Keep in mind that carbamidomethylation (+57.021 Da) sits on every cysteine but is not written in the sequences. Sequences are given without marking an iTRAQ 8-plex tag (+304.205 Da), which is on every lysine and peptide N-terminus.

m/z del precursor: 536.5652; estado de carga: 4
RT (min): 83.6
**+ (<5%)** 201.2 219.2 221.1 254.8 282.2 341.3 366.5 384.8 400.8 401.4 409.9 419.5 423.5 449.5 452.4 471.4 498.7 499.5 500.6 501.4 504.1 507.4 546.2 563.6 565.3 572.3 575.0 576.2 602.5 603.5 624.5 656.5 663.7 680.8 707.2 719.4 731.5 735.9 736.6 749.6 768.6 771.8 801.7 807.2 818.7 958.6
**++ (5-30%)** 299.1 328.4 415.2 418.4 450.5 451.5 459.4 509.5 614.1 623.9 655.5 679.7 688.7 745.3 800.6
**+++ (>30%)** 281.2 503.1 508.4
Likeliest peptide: LLAESVTEVEIFGK
Match probability: 99%
Monoisotopic mass: 2142.2397 Da
Matched intensity: 38%
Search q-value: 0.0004
Precursor neutral mass: 2142.232 Da
Peaks accounted for:
mz,ion
451.5,y1
508.4,y2
655.5,y3
328.4,y3 2+
768.6,y4
614.1,y8 2+
663.7,y9 2+
707.2,y10 2+
807.2,y12 2+
418.4,b1
602.5,b3
688.7,b10 2+
745.3,b11 2+
800.6,b5-H2O
679.7,b10-H2O 2+
419.5,b1 isotope
452.4,y1 isotope
509.5,y2 isotope
603.5,b3 isotope
656.5,y3 isotope
801.7,b5-H2O isotope

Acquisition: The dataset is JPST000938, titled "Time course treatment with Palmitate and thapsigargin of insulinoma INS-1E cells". The sample is from Rattus rattus. Sample details: material: INS-1E insulinoma cells; strain: INS-1E. The proteins had been digested by trypsin. Instrument used: LTQ Orbitrap Velos. Fragmentation used: CID. Fragments were measured at unit resolution, so match them within 0.5 m/z.